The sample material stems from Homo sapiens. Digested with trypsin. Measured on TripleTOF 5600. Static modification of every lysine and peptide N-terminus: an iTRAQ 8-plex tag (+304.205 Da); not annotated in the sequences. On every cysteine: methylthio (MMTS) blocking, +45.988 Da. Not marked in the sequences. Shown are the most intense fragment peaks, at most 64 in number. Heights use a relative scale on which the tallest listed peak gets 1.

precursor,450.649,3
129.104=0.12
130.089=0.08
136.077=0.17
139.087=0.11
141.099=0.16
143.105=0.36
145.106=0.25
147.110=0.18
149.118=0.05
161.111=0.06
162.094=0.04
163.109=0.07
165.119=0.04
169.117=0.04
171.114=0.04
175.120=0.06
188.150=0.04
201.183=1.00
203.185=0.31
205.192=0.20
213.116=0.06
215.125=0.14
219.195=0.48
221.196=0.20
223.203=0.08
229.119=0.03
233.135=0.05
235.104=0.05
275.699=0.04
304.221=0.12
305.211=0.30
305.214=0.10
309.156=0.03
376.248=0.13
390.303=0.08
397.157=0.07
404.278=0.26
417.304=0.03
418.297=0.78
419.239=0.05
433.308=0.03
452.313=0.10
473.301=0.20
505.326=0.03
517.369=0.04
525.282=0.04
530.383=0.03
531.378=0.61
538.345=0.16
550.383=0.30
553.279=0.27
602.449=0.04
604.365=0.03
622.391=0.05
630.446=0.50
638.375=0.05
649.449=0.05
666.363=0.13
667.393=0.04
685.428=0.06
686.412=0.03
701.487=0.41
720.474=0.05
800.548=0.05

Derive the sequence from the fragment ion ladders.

The precursor appears at m/z 450.649 with charge 3+; its neutral mass is 1348.925 Da.

Reading from the C-terminal end, the y series starts at water plus a proton (19.018):
y2 550.383: +531.365 = maybe K(+304.21) + V; order not shown
y3 649.449: +99.066 = V
y4 720.474: +71.025 = A
Last y ion to MH+: 629.46 = a gap (residues unknown)

b ladder, starting at 1.007 for a proton, read from the N-terminus:
b1 418.297: +417.290 = L/I with the terminal +304.21
b2 531.378: +113.081 = L/I
b3 630.446: +99.068 = V
b4 701.487: +71.041 = A
b5 800.548: +99.061 = V
From the final b ion to the whole peptide (MH+ minus water): 531.37 = maybe K(+304.21) + V; order not shown

The steps fix LLVAV<gap 531.365>, where a mass stands for residues that they leave open. I and L are not distinguished.

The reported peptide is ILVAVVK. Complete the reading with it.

The gap of 531.365 is VK(+304.21), calculated 531.369.
Its calculated mass is 1348.927 Da, and the precursor gives 1348.925.

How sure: fairly high, 85%
Fragment annotation: 550.38: y2, 275.70: y2^2, 649.45: y3, 720.47: y4, 418.30: b1, 531.38: b2, 630.45: b3, 701.49: b4, 800.55: b5, 433.31: y1-H2O, 390.30: a1, 602.45: a3, 305.21: tag ion